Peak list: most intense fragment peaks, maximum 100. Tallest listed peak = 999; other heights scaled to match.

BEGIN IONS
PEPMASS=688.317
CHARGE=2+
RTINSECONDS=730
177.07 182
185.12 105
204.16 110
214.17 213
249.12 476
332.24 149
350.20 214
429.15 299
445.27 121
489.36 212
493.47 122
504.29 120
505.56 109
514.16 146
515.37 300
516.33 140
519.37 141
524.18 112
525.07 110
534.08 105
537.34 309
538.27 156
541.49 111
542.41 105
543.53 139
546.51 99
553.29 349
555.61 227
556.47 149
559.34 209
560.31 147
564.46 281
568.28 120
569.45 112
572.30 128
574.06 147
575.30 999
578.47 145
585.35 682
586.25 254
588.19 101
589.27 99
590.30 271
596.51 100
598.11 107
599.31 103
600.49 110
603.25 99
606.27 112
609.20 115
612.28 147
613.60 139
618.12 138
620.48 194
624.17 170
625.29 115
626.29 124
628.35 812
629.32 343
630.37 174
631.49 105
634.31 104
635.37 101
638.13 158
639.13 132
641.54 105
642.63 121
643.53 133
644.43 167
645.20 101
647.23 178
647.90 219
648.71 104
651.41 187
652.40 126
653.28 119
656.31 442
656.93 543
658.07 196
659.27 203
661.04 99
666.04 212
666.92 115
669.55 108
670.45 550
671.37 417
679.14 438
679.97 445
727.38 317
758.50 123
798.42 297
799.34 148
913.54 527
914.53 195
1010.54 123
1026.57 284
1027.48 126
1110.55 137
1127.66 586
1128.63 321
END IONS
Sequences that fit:
#1 TM(+15.99)TIDAHTNGNGK (near certain, 99%)
PTMs: oxidation on M2
Monoisotopic mass: 1374.6198 Da
Explained intensity: 25%
Backbone bonds with an ion: 8 of 12
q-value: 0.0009
Observed mass: 1374.619 Da
Termini: one end was not made by the enzyme
Order taken from the database: T1-M2, N9-N11, G12-K13
Labelled peaks: y2 (204.16), b2 (249.12), b3-H2O (332.24), b3 (350.20), b4-H2O (445.27), y5 (489.36), y11^2 (564.46), y6-H2O (572.30), y6 (590.30), precursor-H2O^2 (679.14), y7 (727.38), y8 (798.42), y8 isotope (799.34), y9 (913.54), y9 isotope (914.53), y10 (1026.57), y10 isotope (1027.48), y11-NH3 (1110.55), y11 (1127.66), y11 isotope (1128.63)

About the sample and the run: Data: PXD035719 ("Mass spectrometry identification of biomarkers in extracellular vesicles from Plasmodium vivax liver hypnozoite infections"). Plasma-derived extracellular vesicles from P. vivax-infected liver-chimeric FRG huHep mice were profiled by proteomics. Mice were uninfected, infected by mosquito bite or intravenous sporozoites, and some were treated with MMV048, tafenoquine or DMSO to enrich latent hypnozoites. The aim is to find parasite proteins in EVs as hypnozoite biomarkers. Sample details: material: plasma extracellular vesicles. Peptides were generated by digestion with trypsin. Note that the data were acquired on Orbitrap Fusion Lumos with HCD fragmentation. Fragments were measured at unit resolution, so match them within 0.5 m/z.